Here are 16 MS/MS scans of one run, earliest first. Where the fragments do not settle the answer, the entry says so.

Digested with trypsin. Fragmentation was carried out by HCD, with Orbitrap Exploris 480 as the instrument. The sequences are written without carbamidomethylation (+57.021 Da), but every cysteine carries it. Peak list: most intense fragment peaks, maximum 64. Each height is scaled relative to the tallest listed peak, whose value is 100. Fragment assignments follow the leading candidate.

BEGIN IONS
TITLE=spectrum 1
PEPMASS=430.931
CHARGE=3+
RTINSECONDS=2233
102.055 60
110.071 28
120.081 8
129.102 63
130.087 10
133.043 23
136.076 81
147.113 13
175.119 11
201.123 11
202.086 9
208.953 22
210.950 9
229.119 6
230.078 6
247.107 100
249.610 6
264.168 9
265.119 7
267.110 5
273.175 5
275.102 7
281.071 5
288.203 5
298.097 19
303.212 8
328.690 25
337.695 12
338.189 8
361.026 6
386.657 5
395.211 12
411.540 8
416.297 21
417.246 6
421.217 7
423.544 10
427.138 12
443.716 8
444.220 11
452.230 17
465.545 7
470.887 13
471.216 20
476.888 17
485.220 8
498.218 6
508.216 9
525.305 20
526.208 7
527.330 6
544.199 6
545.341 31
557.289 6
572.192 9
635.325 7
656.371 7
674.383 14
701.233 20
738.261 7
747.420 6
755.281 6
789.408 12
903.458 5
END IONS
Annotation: {"y1 +K": 147.113, "y2 +R": 303.212, "y3 +L": 416.297, "y4 +E": 545.341, "y4(2+)": 273.175, "y8(2+)": 525.305, "y1-H2O": 129.102, "y1-NH3": 130.087, "y4-H2O": 527.330, "y4-H2O(2+)": 264.168, "immonium E": 102.055, "immonium Y": 136.076}
Match: KLDYILELRK
How sure: 0.99
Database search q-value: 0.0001

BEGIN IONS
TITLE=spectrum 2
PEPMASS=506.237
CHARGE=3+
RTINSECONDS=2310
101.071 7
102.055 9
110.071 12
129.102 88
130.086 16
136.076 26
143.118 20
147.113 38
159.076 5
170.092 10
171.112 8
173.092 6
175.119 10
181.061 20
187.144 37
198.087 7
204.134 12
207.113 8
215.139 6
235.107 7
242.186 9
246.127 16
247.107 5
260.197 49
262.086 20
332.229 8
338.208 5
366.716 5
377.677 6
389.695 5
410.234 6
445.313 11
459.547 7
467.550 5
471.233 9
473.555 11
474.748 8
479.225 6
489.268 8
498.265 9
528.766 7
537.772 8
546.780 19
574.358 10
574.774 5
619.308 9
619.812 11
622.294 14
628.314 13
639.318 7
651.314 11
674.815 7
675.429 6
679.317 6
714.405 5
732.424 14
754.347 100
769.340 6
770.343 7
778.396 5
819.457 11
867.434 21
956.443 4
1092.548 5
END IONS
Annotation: {"y1 +R": 175.119, "y11(2+)": 622.294, "a2": 246.127, "immonium H": 110.071, "immonium Y": 136.076}
Match: CISTDHYAHGSLR
How sure: 0.60
Also possible: SQQGASSEDYLFGK [0.10]
More than one peptide fits the precursor and some of the fragments.

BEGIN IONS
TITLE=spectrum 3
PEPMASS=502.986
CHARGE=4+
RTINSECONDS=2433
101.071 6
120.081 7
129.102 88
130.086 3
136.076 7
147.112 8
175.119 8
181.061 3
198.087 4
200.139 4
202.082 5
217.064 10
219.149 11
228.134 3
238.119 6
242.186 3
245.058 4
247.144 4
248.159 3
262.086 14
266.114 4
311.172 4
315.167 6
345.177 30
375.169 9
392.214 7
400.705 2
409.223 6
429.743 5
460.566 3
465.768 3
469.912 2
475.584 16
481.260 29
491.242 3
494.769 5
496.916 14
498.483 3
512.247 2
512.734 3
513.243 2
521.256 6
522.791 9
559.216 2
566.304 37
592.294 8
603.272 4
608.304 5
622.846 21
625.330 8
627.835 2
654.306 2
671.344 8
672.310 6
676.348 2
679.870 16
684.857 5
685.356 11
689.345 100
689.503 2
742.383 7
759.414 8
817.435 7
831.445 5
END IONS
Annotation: {"y1 +R": 175.119, "y5": 625.330, "y9(2+)": 603.272, "b4(2+)": 238.119, "y5-NH3": 608.304, "y8-H2O(2+)": 512.734, "a1": 101.071, "prec-H2O(4+)": 498.483, "immonium Y": 136.076}
Match: QAM[+15.9949]KDITYEQCEHLAR
How sure: 0.50
Likely co-fragmented peptide: M[+15.9949]NLSNLKPAEGSTK, 3+, precursor 502.59. Ions: y1 147.112, y2 248.159, b2 262.086, b3 375.169, y4 392.214, y5 521.256, y6 592.294, y7 689.345

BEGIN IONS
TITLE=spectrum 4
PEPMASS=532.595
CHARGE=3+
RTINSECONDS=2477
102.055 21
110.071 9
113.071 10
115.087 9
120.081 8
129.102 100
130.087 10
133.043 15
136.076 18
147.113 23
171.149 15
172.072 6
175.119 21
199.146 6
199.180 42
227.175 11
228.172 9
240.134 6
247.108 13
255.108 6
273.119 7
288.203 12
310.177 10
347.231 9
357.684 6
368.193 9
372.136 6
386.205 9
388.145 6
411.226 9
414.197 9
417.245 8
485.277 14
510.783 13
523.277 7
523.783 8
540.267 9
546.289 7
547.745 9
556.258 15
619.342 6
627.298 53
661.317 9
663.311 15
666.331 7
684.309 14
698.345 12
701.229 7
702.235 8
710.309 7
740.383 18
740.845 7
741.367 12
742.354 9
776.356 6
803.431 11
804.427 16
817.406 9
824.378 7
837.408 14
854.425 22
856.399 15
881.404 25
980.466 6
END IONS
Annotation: {"y1 +K": 147.113, "y2 +Y": 310.177, "y3 +T": 411.226, "y4 +E": 540.267, "y5 +S": 627.298, "y6 +L": 740.383, "y7 +N": 854.425, "y9(2+) +PC": 556.258, "b2 +VK": 228.172, "b5 +AGE": 485.277, "b7 +PC": 742.354, "b8 +N": 856.399, "y1-H2O": 129.102, "y1-NH3": 130.087, "y7-NH3": 837.408, "y9-NH3(2+)": 547.745, "int. PCN": 372.136, "int. KAGE": 386.205, "immonium E": 102.055, "immonium C(cam)": 133.043, "immonium Y": 136.076}
Match: VKAGEPCNLSETYK
How sure: 0.99
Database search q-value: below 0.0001

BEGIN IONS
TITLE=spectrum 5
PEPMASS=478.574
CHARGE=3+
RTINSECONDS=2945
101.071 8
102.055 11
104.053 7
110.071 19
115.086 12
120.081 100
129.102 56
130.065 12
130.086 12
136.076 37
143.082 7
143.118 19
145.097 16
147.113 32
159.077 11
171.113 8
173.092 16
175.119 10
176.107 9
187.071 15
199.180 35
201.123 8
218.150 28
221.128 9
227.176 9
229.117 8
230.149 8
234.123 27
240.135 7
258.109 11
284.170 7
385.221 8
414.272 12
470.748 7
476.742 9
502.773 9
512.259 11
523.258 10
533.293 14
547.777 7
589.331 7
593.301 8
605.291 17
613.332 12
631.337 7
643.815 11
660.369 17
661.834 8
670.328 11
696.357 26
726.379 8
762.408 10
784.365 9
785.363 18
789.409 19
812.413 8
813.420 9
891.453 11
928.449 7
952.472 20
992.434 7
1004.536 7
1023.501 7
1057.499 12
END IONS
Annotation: {"y1 +K": 147.113, "y2 +H": 284.170, "y3 +T": 385.221, "y5 +DL": 613.332, "y7 +WE": 928.449, "y8 +E": 1057.499, "y9(2+) +K": 593.301, "y10(2+) +T": 643.815, "y1-H2O": 129.102, "y1-NH3": 130.086, "a2": 221.128, "immonium E": 102.055, "immonium H": 110.071, "immonium F": 120.081}
Match: FTKEWEDLTHK
How sure: 0.99
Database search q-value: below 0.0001

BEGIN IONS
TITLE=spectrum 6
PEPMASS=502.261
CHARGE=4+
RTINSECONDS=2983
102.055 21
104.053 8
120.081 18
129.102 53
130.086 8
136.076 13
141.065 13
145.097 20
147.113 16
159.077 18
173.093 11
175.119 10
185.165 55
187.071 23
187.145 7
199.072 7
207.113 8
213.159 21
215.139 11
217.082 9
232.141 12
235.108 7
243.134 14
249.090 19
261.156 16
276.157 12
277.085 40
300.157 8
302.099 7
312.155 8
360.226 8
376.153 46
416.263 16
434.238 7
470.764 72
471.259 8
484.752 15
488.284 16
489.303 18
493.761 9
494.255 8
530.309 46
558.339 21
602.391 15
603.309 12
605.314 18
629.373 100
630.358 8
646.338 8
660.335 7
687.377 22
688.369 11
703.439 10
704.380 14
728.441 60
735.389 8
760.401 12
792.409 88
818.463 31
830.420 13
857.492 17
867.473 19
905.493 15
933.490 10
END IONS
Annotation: {"y1 +K": 147.113, "y2 +N": 261.156, "y3 +V": 360.226, "y5 +GA": 488.284, "y6 +D": 603.309, "b2 +TA": 173.093, "y1-H2O": 129.102, "y1-NH3": 130.086, "y5-NH3": 471.259, "y9-H2O(2+)": 470.764, "a2": 145.097, "immonium E": 102.055, "immonium F": 120.081}
Match: TAKEFNEEVKNIDGAVNK
How sure: 0.90
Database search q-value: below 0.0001; Species: Bacteroides intestinalis
Likely co-fragmented peptide: M[+15.9949]EVVNALGR, 2+, precursor 502.76. Ions: y1 175.119, y2 232.141, b2 277.085, b3 376.153, y4 416.263, y5 530.309, y6 629.373, y7 728.441

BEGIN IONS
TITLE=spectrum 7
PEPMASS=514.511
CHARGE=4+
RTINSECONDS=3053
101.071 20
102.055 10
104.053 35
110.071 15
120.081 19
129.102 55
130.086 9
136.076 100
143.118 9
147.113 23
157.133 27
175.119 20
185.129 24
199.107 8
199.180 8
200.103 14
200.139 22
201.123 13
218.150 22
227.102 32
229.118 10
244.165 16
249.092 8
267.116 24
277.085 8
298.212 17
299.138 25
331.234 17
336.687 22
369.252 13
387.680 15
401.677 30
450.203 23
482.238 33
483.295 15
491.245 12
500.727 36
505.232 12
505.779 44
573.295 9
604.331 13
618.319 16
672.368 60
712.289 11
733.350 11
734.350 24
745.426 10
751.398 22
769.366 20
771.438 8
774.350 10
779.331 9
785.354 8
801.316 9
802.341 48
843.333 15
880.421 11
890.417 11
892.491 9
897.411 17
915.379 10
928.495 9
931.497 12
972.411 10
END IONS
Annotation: {"y1 +K": 147.113, "y6": 672.368, "y6(2+)": 336.687, "y7 +V": 771.438, "b7": 972.411, "y1-H2O": 129.102, "y1-NH3": 130.086, "a2": 299.138, "immonium Q": 101.071, "immonium E": 102.055, "immonium Y": 136.076}
Match: YYLKCDELAQVPNEKGK
How sure: 0.90
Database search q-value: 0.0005

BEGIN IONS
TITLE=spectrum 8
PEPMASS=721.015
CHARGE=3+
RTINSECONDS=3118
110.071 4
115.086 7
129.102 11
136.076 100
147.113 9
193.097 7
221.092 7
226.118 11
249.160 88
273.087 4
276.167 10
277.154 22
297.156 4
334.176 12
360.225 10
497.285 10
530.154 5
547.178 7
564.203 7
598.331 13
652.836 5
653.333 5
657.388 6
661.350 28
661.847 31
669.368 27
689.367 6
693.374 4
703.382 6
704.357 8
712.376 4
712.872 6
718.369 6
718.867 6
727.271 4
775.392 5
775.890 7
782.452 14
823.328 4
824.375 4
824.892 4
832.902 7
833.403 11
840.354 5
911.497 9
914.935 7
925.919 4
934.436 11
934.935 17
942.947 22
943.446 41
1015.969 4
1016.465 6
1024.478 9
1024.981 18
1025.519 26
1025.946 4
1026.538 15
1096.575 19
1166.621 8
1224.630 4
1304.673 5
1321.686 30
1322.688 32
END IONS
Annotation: {"y1 +K": 147.113, "y3 +NV": 360.225, "y4 +H": 497.285, "y5 +T": 598.331, "y6 +A": 669.368, "y7 +I": 782.452, "y8 +E": 911.497, "y10 +AN": 1096.575, "y11 +Q": 1224.630, "y12 +P": 1321.686, "y12(2+)": 661.350, "y13(2+) +N": 718.369, "y14(2+) +N": 775.392, "y15(2+) +D": 832.902, "y17(2+) +GY": 942.947, "y18(2+) +Y": 1024.478, "b2 +IY": 277.154, "b3 +G": 334.176, "b7": 840.354, "y1-H2O": 129.102, "y12-NH3(2+)": 652.836, "y17-NH3(2+)": 934.436, "y18-NH3(2+)": 1015.969, "b7-NH3": 823.328, "a2": 249.160, "int. YG-CO": 193.097, "int. YG": 221.092, "int. PQ": 226.118, "int. PQA": 297.156, "immonium H": 110.071, "immonium Y": 136.076, "y12-NH3(2+) isotope": 653.333, "y12(2+) isotope": 661.847, "y13(2+) isotope": 718.867, "y14(2+) isotope": 775.890, "y15(2+) isotope": 833.403, "y17-NH3(2+) isotope": 934.935, "y17(2+) isotope": 943.446, "y18-NH3(2+) isotope": 1016.465, "y18(2+) isotope": 1024.981, "y12 isotope": 1322.688}
Match: IYGYDNNPQANEIATHNVK
How sure: 0.99
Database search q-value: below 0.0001

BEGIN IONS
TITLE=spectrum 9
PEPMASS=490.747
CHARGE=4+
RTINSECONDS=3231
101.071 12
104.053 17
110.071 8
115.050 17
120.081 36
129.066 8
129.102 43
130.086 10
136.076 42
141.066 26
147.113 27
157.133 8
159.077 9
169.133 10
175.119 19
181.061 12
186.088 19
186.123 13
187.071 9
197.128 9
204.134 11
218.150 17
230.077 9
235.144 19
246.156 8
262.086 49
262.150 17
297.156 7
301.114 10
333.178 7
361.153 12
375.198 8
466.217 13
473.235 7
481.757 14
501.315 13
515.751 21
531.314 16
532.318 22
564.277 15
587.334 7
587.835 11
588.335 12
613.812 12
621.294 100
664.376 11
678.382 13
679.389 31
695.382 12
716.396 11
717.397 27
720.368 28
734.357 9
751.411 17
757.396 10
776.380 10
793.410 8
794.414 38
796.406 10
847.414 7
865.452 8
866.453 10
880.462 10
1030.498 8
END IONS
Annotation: {"y1 +R": 175.119, "y2 +A": 246.156, "y3 +E": 375.198, "y6 +IMD": 734.357, "b8(2+)": 466.217, "b9 +V": 1030.498, "b9(2+)": 515.751, "b10(2+) +P": 564.277, "b11(2+) +V": 613.812, "immonium Q": 101.071, "immonium M": 104.053, "immonium H": 110.071, "immonium Y": 136.076}
Match: TKADYSHQVPVIMDEAR
How sure: 0.90
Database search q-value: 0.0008
Likely co-fragmented peptide: GGADFAEIAK, 2+, precursor 489.75. Ions: b2 115.050, y1 147.113, b3 186.088, y2 218.150, b4 301.114, y5 531.314, y6 678.382, y7 793.410

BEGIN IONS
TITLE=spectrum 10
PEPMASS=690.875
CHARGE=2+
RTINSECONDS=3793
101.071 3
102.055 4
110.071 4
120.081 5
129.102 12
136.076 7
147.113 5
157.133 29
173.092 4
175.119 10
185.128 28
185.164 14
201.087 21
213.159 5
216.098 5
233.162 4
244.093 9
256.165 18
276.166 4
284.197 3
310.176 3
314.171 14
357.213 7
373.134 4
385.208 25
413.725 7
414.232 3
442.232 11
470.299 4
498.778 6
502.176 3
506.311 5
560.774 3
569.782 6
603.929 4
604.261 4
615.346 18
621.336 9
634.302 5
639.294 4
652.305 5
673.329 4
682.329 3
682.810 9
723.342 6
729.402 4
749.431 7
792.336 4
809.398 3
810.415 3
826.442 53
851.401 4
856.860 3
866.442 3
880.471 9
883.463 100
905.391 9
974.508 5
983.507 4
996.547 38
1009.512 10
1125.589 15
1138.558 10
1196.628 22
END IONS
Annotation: {"y1 +R": 175.119, "y2 +T": 276.166, "y5 +PEI": 615.346, "y7 +PN": 826.442, "y7(2+)": 413.725, "y8 +G": 883.463, "y8(2+)": 442.232, "y9 +L": 996.547, "y9(2+)": 498.778, "y10 +E": 1125.589, "y11 +A": 1196.628, "b2 +AI": 185.128, "b3 +A": 256.165, "b4 +E": 385.208, "y8-NH3": 866.442, "a2": 157.133, "a4": 357.213, "int. AE-CO": 173.092, "int. AE": 201.087, "int. IAE": 314.171, "immonium E": 102.055}
Match: AIAELGPNPEITR
How sure: 0.99
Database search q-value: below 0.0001

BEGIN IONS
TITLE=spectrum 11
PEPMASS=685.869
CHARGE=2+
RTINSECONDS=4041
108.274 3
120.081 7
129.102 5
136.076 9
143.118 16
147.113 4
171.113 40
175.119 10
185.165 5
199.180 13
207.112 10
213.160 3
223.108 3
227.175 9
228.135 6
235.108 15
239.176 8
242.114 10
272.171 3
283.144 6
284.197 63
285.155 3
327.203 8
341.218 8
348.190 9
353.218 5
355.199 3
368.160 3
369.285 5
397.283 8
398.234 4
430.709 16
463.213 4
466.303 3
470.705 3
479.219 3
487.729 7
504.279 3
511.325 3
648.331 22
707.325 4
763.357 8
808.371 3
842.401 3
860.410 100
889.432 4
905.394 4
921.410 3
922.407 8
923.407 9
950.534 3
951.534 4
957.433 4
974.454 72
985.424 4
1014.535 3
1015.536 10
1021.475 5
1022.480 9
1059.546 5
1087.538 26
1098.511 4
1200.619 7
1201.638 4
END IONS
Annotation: {"y1 +R": 175.119, "y4 +LTD": 504.279, "y6 +GS": 648.331, "y7 +D": 763.357, "y8 +P": 860.410, "y8(2+)": 430.709, "y9 +N": 974.454, "y9(2+)": 487.729, "y10 +I": 1087.538, "y11 +L": 1200.619, "b2 +AV": 171.113, "b3 +L": 284.197, "b4 +I": 397.283, "b5 +N": 511.325, "y8-H2O": 842.401, "y9-NH3": 957.433, "y9-NH3(2+)": 479.219, "a2": 143.118, "a4": 369.285, "int. VL-CO": 185.165, "int. LI-CO": 199.180, "int. VL": 213.160, "int. LI": 227.175, "int. IN": 228.135, "int. LIN": 341.218}
Match: AVLINPDGSLTDR
How sure: 0.99
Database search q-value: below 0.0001

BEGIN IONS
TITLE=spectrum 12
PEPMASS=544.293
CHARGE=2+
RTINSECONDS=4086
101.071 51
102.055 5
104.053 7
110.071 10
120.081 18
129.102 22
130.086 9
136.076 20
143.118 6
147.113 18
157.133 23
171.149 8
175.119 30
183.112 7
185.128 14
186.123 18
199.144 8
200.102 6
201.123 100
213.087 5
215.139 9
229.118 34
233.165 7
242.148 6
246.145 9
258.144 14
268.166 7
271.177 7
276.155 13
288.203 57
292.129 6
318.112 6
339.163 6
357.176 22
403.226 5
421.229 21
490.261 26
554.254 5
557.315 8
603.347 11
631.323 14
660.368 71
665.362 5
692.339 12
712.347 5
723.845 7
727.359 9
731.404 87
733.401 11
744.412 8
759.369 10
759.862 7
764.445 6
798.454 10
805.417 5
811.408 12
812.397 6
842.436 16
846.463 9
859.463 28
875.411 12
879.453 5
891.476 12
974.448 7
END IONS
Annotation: {"y1 +R": 175.119, "y2 +L": 288.203, "y3 +D": 403.226, "y4 +S": 490.261, "y5 +L": 603.347, "y6 +G": 660.368, "y7 +A": 731.404, "y8 +Q": 859.463, "b2 +DL": 229.118, "b3 +Q": 357.176, "y2-NH3": 271.177, "y8-NH3": 842.436, "y8-H2O(2+)": 421.229, "b3-H2O": 339.163, "a2": 201.123, "int. QA": 200.102, "int. LQ": 242.148, "int. GLS": 258.144, "immonium Q": 101.071}
Match: DLQAGLSDLR
How sure: 0.99
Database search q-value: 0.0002; Species: Bacteroides intestinalis

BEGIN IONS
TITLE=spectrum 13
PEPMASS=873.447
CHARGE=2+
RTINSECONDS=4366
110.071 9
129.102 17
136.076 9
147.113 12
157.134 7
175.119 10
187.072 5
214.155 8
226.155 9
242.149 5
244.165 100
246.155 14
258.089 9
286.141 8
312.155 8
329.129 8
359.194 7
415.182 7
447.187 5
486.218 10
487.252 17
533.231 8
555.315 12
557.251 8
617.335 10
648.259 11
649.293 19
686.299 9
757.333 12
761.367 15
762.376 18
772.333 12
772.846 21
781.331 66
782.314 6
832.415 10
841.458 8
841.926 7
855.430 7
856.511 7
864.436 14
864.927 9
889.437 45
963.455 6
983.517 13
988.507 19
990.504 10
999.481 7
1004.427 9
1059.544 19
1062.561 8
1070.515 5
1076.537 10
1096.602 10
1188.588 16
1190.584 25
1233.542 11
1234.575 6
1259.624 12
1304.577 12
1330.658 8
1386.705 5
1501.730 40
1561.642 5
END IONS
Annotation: {"y1 +K": 147.113, "y4 +PEN": 487.252, "y8": 999.481, "y9 +A": 1070.515, "b2 +QI": 242.149, "b11": 1259.624, "y1-H2O": 129.102, "a2": 214.155, "prec-H2O(2+)": 864.436, "prec-NH3(2+)": 864.927, "immonium Y": 136.076}
Match: QIAYTVAYYSVPENK
How sure: 0.90
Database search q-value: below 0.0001
Likely co-fragmented peptide: DAVEAAEAVGATQDELR, 2+, precursor 872.92. Ions: y1 175.119, b2 187.072, b3 286.141, b4 415.182, b5 486.218, b7 686.299, b8 757.333, y7 832.415, y8 889.437, y9 988.507, y10 1059.544, y11 1188.588, y13 1330.658

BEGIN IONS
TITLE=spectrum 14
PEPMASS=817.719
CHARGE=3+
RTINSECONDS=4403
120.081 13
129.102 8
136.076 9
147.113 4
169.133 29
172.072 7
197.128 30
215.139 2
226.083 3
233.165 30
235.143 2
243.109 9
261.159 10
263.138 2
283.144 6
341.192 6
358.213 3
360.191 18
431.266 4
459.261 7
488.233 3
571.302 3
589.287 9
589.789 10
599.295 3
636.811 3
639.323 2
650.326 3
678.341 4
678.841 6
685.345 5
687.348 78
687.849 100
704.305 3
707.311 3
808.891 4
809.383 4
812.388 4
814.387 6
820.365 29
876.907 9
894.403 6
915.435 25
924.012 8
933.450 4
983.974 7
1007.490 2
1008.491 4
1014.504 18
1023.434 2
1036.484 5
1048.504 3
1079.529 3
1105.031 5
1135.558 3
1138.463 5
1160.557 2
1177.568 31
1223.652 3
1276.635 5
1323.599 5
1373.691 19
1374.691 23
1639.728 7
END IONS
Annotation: {"y5": 650.326, "y7 +ED": 894.403, "y8 +E": 1023.434, "y9 +D": 1138.463, "y11(2+) +FK": 707.311, "y13 +PE": 1639.728, "y13(2+)": 820.365, "y14(2+) +L": 876.907, "y15(2+) +L": 933.450, "y16(2+) +T": 983.974, "y18(2+) +NQ": 1105.031, "b2 +NG": 172.072, "b3 +A": 243.109, "b3-NH3": 226.083, "immonium F": 120.081}
Match: NGANQTLLPEFKDEEDQEFAR
How sure: 0.99
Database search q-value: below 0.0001
Likely co-fragmented peptide: FIPVYVTENMVGHK, 2+, precursor 817.42. Ions: y1 147.113, b2 261.159, y3 341.192, b3 358.213, y5 571.302, y6 685.345, y7 814.387, y8 915.435, y9 1014.504, y10 1177.568, y11 1276.635, y12 1373.691

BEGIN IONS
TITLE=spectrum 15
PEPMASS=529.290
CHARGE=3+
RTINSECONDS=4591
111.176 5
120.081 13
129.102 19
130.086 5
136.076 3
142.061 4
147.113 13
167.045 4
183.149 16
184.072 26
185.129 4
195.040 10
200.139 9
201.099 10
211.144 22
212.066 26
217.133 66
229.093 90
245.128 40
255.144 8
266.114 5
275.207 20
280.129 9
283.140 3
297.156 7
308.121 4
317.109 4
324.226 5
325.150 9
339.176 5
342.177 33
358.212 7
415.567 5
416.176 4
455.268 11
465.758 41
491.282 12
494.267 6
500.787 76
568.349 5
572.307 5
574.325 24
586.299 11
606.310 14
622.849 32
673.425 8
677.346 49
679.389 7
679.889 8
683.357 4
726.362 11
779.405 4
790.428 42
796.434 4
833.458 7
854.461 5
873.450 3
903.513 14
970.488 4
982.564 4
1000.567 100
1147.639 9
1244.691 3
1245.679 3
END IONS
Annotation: {"y1 +K": 147.113, "y2 +K": 275.207, "y4 +TD": 491.282, "y5 +D": 606.310, "y6 +A": 677.346, "y6(2+)": 339.176, "y7 +I": 790.428, "y8 +L": 903.513, "y9 +P": 1000.567, "y9(2+)": 500.787, "y10 +F": 1147.639, "y10(2+)": 574.325, "y11 +P": 1244.691, "y11(2+)": 622.849, "y11(3+)": 415.567, "y12(2+) +L": 679.389, "b2 +NN": 229.093, "b3 +L": 342.177, "b5 +PF": 586.299, "b6 +P": 683.357, "b7 +L": 796.434, "y1-H2O": 129.102, "y1-NH3": 130.086, "y9-H2O": 982.564, "b2-NH3": 212.066, "b3-NH3": 325.150, "b7-NH3": 779.405, "a2": 201.099, "int. LP-CO": 183.149, "int. IA": 185.129, "int. LP": 211.144, "int. PF-CO": 217.133, "int. PF": 245.128, "int. PLI": 324.226, "int. LPF": 358.212, "int. LPFP": 455.268, "int. PFPLI": 568.349, "immonium F": 120.081, "y12(2+) isotope": 679.889}
Match: NNLPFPLIADTDKK
How sure: 0.99
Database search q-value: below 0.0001

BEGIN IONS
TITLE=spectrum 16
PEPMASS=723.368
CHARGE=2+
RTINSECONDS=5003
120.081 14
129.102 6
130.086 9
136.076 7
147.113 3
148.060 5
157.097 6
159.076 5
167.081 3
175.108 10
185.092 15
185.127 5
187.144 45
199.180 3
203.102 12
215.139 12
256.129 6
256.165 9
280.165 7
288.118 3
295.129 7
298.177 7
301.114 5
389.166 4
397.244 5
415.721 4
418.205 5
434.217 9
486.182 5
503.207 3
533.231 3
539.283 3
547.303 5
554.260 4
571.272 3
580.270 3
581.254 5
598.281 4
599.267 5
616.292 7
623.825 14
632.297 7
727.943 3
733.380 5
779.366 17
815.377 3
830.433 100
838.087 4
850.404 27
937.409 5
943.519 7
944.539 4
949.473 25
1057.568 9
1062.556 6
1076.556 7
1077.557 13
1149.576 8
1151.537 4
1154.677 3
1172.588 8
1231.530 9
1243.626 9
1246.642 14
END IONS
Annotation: {"y3 +CVR": 434.217, "y4 +I": 547.303, "y5 +W": 733.380, "y6 +P": 830.433, "y6(2+)": 415.721, "y7 +L": 943.519, "y8 +N": 1057.568, "y9 +D": 1172.588, "y10 +A": 1243.626, "b2 +TT": 203.102, "b4 +AD": 389.166, "b5 +N": 503.207, "b6 +L": 616.292, "b2-H2O": 185.092, "b3-H2O": 256.129, "b5-NH3": 486.182, "b6-H2O": 598.281, "b6-NH3": 599.267, "a2": 175.108, "int. TAD": 288.118, "int. ADN": 301.114}
Match: TTADNLPWICVR
How sure: 0.90
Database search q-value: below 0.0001
Likely co-fragmented peptide: TISAEEFNKMFE, 2+, precursor 723.33. Ions: y1 148.060, b2 215.139, y2 295.129, y4 554.260, y6 815.377, b10 1151.537, y10 1231.530